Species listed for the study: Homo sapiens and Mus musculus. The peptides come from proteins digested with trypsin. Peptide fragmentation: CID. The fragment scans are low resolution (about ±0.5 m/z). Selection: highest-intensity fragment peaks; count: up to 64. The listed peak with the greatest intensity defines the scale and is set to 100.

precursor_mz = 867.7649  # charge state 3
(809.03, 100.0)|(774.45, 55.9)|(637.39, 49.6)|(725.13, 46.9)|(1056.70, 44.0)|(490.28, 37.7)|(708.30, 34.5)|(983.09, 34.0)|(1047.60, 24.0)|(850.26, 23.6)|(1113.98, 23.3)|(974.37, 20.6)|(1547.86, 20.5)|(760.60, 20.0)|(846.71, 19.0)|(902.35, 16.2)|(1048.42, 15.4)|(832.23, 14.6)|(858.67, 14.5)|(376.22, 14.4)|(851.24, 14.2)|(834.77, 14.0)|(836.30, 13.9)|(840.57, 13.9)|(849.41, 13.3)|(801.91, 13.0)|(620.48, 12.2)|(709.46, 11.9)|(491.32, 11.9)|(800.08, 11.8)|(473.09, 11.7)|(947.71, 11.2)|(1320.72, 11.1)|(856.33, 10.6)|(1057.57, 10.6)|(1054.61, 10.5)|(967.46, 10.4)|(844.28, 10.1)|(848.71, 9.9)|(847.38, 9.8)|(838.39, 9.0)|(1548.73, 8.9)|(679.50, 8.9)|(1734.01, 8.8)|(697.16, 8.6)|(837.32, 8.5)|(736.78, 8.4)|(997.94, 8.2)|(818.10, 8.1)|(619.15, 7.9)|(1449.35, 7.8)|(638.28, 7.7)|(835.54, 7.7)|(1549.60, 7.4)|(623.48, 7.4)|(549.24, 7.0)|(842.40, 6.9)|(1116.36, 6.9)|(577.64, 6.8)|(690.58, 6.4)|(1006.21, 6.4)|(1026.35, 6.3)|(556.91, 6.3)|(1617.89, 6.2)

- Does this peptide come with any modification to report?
  Yes, the peptide has carbamidomethylation on C17 and a TMT 6/10/11-plex tag on K21.

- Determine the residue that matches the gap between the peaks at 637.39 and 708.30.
  Gap: 70.91 | Match: alanine (A) | Residue mass: 71.04

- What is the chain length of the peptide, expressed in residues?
  The peptide is 21 residues long.

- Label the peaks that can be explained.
  376.22 y1 | 490.28 y2 | 491.32 y2 isotope | 637.39 y3 | 638.28 y3 isotope | 708.30 y4 | 709.46 y4 isotope | 725.13 b13^2+ | 774.45 b14^2+ | 801.91 y12^2+ | 809.03 b15-18^2+ | 818.10 b15^2+ | 844.28 b8-18 | 947.71 b17^2+ | 967.46 y6 | 974.37 b18-17^2+ or b18-18^2+ | 983.09 b18^2+ | 1047.60 b19-18^2+ | 1054.61 y7 | 1056.70 b19^2+ | 1113.98 b20^2+

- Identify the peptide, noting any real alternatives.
  NVVFVDMGHSAYQVSVC(cam)AFNK(tmt)
Match confidence: confident, 99%
Other candidates: -